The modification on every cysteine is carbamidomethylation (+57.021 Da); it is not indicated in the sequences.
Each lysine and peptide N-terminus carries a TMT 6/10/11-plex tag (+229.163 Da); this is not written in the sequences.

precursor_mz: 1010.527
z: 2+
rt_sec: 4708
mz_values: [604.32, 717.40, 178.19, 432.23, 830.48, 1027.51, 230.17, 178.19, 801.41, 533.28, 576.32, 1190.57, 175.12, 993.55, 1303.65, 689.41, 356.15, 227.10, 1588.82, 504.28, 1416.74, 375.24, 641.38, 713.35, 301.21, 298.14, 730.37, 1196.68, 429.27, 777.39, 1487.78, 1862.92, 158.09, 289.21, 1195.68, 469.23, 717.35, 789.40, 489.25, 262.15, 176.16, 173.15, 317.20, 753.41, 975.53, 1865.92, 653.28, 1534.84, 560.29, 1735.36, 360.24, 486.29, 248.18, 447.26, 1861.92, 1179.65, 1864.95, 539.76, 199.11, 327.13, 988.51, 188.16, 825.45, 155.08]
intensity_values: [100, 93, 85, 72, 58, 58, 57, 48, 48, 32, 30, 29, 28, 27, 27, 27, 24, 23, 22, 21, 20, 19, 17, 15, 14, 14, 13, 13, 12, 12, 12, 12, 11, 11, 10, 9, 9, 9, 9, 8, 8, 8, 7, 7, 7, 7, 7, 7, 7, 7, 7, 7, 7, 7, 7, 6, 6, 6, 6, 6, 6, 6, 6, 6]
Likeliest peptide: SDTAIIYPEAPEELSR
Conf.: 0.99
Next best: none close
Elemental formula: C86[13C]4H143N20[15N]O31; Cleavages seen: 13 of 15; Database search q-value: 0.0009; Organism: Homo sapiens; Measured neutral mass: 2019.039 Da; Order not shown by the fragments: P8-E9, P11-E12
Annotated peaks:
* 175.12 = y1
* 262.15 = y2
* 375.24 = y3
* 504.28 = y4
* 730.37 = y6
* 801.41 = y7
* 1027.51 = y9
* 1190.57 = y10
* 1303.65 = y11
* 1416.74 = y12
* 1487.78 = y13
* 1588.82 = y14
* 317.20 = b1
* 432.23 = b2
* 533.28 = b3
* 604.32 = b4
* 717.40 = b5
* 830.48 = b6
* 993.55 = b7
* 158.09 = y1-NH3
* 713.35 = y6-NH3
* 975.53 = b7-H2O
* 289.21 = a1
* 576.32 = a4
* 689.41 = a5
* 199.11 = internal-PE-CO
* 227.10 = internal-PE
* 298.14 = internal-PEA
* 356.15 = internal-PEE
* 469.23 = internal-PEEL
* 653.28 = internal-PEAPEE
* 230.17 = cleaved tag

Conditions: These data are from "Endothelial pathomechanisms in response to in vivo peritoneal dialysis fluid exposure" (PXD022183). The biological material was derived from Homo sapiens. Micro-dissected arteriolar rings lysed in urea/thiourea/CHAPS buffer, FASP tryptic digestion, TMT 10-plex labelling, pooled, high-pH reverse-phase offline fractionation, low-pH nano-LC-MS/MS with data-dependent top-15 HCD on Orbitrap. Protease for the digest: trypsin. Acquisition details: instrument Q Exactive, fragmentation HCD.